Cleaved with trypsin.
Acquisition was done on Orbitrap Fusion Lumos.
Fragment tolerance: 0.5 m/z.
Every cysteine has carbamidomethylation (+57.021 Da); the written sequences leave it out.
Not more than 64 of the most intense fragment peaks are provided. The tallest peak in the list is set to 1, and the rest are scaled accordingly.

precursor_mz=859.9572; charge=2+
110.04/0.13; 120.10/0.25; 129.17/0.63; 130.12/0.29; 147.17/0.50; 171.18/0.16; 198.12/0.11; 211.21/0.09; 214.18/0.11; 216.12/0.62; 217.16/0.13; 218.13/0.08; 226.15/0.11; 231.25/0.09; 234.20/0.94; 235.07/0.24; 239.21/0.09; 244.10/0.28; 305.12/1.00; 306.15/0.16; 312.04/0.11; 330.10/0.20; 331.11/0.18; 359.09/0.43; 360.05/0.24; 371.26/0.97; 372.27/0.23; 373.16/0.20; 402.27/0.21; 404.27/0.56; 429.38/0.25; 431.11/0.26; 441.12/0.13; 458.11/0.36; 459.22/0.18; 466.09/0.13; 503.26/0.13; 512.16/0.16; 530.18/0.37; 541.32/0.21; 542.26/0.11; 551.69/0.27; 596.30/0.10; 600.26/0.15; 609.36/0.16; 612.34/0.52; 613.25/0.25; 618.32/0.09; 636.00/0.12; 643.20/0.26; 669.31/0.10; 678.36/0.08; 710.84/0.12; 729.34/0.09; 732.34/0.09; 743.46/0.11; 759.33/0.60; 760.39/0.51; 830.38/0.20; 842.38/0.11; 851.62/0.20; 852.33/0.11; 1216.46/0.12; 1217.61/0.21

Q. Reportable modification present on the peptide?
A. No modifications to list.

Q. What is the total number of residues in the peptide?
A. 16 residues.

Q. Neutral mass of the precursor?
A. Result 1717.900 Da; calc: (m/z − 1.00728) × 2.

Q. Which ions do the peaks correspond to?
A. y3 = 305.12, b3 = 371.26, y2 = 234.20, a1 = 129.17, y2-H2O = 216.12, b7 = 759.33, y4 = 404.27, b6 = 612.34, y1 = 147.17, b6 M+1 = 613.25, imm. F = 120.10, b3 M+1 = 372.27, b5 = 541.32, y5 = 503.26, b11 = 1216.46, b2-NH3 = 239.21, y6 = 618.32, y7-H2O = 729.34

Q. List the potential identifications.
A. RVDGLAFVNEDVVASK
Reliability: near certain, 99%
Competing matches: nothing close

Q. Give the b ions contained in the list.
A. b3, b5, b6, b7 and b11.

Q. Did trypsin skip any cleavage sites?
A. missed=1; after R1.